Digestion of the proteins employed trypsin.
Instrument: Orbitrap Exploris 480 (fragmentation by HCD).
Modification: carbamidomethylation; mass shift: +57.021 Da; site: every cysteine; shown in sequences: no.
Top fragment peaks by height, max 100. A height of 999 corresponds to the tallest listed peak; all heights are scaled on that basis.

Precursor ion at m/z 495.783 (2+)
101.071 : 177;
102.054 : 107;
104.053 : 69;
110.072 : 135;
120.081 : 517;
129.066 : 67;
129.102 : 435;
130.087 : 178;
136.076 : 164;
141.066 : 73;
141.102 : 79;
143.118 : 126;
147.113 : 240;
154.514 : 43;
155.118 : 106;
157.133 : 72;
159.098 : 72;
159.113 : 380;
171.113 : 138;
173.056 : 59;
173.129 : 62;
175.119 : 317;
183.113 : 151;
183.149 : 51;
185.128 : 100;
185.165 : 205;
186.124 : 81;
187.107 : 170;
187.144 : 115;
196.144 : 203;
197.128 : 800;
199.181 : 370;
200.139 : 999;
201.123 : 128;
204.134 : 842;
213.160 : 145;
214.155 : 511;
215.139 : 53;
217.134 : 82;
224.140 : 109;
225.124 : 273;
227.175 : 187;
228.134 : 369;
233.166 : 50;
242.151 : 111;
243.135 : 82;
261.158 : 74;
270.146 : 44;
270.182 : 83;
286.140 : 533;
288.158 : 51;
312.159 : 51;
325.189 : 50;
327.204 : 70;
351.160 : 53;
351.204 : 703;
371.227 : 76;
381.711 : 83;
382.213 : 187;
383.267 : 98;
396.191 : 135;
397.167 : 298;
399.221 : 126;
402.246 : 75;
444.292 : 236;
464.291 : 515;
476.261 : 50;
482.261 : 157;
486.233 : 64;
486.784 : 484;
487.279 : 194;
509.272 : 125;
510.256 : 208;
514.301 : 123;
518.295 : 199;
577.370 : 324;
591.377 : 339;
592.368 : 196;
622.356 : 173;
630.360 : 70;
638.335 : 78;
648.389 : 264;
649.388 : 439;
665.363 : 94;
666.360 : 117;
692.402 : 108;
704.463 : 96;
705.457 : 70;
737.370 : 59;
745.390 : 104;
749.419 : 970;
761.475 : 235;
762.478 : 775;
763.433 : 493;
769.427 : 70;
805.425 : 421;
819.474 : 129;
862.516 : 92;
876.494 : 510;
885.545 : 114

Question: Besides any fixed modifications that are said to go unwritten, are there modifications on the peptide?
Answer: Negative.

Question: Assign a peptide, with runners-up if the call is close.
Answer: QLGDILFGK
P(correct): 0.99
Alternative assignments: n/a

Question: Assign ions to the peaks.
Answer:
| m/z | ion |
|---|---|
| 101.071 | a(1) |
| 120.081 | imm. F |
| 129.102 | y(1)-H2O |
| 130.087 | y(1)-NH3 |
| 147.113 | y(1) |
| 186.124 | y(2)-H2O |
| 187.107 | y(2)-NH3 |
| 204.134 | y(2) |
| 214.155 | a(2) |
| 224.140 | b(2)-H2O |
| 225.124 | b(2)-NH3 |
| 242.151 | b(2) |
| 286.140 | internal-LGD |
| 351.204 | y(3) |
| 396.191 | b(4)-H2O |
| 397.167 | b(4)-NH3 |
| 464.291 | y(4) |
| 486.784 | precursor-H2O^2+ |
| 487.279 | precursor-NH3^2+ |
| 509.272 | b(5)-H2O |
| 510.256 | b(5)-NH3 |
| 577.370 | y(5) |
| 622.356 | b(6)-H2O |
| 692.402 | y(6) |
| 749.419 | y(7) |
| 769.427 | b(7)-H2O |
| 862.516 | y(8) |

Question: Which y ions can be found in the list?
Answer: y1, y2, y3, y4, y5, y6, y7 and y8.

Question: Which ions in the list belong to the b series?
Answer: b2.

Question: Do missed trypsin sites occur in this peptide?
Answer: No.

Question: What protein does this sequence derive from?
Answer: DNA polymerase I (polA, Q9S1G2, Rhizobium leguminosarum), residues 666 to 674; number of other genes with the same peptide: 1.